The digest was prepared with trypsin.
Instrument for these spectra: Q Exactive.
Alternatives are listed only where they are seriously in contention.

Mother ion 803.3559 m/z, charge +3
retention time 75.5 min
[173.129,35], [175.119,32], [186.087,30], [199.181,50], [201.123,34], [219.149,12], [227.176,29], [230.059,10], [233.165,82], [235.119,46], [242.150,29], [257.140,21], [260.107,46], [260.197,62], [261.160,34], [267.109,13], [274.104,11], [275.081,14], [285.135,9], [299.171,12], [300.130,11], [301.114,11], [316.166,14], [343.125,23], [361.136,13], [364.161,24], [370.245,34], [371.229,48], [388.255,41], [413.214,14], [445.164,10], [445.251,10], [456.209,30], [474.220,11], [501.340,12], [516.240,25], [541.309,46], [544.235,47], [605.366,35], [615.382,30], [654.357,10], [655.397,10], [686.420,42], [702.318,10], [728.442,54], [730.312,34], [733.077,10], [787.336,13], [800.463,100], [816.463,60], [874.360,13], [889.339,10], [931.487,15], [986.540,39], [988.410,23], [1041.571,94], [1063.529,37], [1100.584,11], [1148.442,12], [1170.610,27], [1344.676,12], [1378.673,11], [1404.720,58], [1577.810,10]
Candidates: {"VC[+57.0215]FHWGSNC[+57.0215]C[+57.0215]NWNANIQIK": "99%"}
Formula: C104H150N32O29S3
Calculated monoisotopic mass: 2407.0409 Da
Intensity explained: 38%
Cleavages seen: 15 of 18
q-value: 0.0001
Order not fixed by the main ion series: V1-C2, F3-H4, I18-K19
Peaks accounted for:
[173.129,35] unknown, [175.119,32] unknown, [186.087,30] unknown, [199.181,50] unknown, [201.123,34] unknown, [219.149,12] unknown, [227.176,29] unknown, [230.059,10] unknown, [233.165,82] unknown, [235.119,46] unknown, [242.150,29] unknown, [257.140,21] unknown, [260.107,46] b2, [260.197,62] y2, [261.160,34] unknown, [267.109,13] unknown, [274.104,11] unknown, [275.081,14] unknown, [285.135,9] unknown, [299.171,12] internal ANI, [300.130,11] internal NAN, [301.114,11] unknown, [316.166,14] unknown, [343.125,23] unknown, [361.136,13] unknown, [364.161,24] unknown, [370.245,34] y3-H2O, [371.229,48] y3-NH3, [388.255,41] y3, [413.214,14] internal NANI, [445.164,10] internal C[+57.0215]FH, [445.251,10] unknown, [456.209,30] unknown, [474.220,11] unknown, [501.340,12] y4, [516.240,25] a4, [541.309,46] unknown, [544.235,47] b4, [605.366,35] unknown, [615.382,30] y5, [654.357,10] unknown, [655.397,10] unknown, [686.420,42] y6, [702.318,10] y11-NH3^2+, [728.442,54] unknown, [730.312,34] b5, [733.077,10] unknown, [787.336,13] b6, [800.463,100] y7, [816.463,60] unknown, [874.360,13] b7, [889.339,10] unknown, [931.487,15] unknown, [986.540,39] y8, [988.410,23] b8, [1041.571,94] unknown, [1063.529,37] unknown, [1100.584,11] y9, [1148.442,12] b9, [1170.610,27] unknown, [1344.676,12] unknown, [1378.673,11] unknown, [1404.720,58] unknown, [1577.810,10] unknown
Likely co-fragmented peptide: ISGDTIFVTAPHEPTDGIIGVNR, 3+, precursor 803.75. Ions: 175.119 y1, 201.123 b2, 445.251 y4, 474.220 b5, 728.442 y7, 1041.571 y10, 1170.610 y11, 1404.720 y13